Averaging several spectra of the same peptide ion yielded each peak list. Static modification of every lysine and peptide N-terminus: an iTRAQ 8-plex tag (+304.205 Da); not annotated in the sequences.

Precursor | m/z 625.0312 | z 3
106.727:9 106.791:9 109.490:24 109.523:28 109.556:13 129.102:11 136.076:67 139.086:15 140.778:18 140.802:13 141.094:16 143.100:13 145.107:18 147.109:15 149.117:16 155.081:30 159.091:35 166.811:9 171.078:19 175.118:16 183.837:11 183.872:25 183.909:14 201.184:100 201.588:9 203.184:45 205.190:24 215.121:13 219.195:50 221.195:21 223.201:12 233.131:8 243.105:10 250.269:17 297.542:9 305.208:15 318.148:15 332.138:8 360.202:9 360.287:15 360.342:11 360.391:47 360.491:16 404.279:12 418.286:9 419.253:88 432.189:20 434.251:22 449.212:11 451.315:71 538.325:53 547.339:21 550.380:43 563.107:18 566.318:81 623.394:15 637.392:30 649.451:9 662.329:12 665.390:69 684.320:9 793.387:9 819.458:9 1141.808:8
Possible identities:
#1 NFVPGYNQVVK: 0.99
Mods: only the fixed ones
Formula: C73[13C]14H137N21[15N]2O22
Calculated mass: 1872.0719 Da
Bond coverage: 7 of 10
Protein's organism: Arabidopsis thaliana
Order not shown by the fragments: P4-G5, Y6-Q8
Fragment matches:
451.315 → y1
550.380 → y2
649.451 → y3
419.253 → b1
566.318 → b2
665.390 → b3
819.458 → b5
538.325 → a2
637.392 → a3
318.148 → internal PGY
432.189 → internal PGYN
136.076 → imm. Y
305.208 → cleaved tag

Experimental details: Source organism: Arabidopsis thaliana. Spectra were acquired by HCD fragmentation.